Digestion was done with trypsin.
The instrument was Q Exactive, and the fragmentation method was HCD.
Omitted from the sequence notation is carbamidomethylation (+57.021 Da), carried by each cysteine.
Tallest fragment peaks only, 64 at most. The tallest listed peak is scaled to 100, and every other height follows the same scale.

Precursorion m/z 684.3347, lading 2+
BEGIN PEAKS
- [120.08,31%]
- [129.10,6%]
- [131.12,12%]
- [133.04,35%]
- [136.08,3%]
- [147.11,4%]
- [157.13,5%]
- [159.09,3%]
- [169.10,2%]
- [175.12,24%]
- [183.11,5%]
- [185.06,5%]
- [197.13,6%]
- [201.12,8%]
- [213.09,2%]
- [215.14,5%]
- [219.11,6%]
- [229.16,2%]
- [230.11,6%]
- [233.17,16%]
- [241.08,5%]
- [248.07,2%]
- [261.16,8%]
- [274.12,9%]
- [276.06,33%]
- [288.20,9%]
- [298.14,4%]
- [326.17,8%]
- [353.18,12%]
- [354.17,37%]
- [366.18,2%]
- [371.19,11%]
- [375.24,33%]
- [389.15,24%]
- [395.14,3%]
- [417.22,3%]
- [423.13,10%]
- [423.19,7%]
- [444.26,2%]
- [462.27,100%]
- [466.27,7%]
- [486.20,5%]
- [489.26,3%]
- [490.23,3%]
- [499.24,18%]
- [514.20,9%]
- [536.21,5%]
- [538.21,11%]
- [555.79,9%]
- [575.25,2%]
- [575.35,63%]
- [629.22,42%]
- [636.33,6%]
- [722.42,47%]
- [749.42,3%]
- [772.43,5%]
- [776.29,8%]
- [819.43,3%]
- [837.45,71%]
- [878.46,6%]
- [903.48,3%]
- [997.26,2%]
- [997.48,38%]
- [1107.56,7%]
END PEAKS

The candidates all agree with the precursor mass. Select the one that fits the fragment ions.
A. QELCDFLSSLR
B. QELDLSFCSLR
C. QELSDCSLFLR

Candidate A. b and y ions that find a matching peak: 11 for A, 7 for B and 6 for C.

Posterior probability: 99%
Peak labels: [(175.12, "y1+"), (288.20, "y2+"), (375.24, "y3+"), (462.27, "y4+"), (575.35, "y5+"), (722.42, "y6+"), (837.45, "y7+"), (997.48, "y8+"), (499.24, "y8++"), (555.79, "y9++"), (371.19, "b3+"), (444.26, "y4-H2O+"), (819.43, "y7-H2O+"), (490.23, "y8-H2O++"), (241.08, "b2-NH3+"), (353.18, "b3-H2O+"), (354.17, "b3-NH3+"), (514.20, "b4-NH3+"), (629.22, "b5-NH3+"), (776.29, "b6-NH3+"), (230.11, "a2+"), (183.11, "internal-LS-H2O"), (201.12, "internal-LS"), (233.17, "internal-FL-CO"), (248.07, "internal-CD-CO"), (261.16, "internal-FL"), (274.12, "internal-LC"), (276.06, "internal-CD"), (389.15, "internal-LCD"), (423.13, "internal-CDF"), (536.21, "internal-LCDF"), (120.08, "immonium F"), (133.04, "immonium C(cam)")]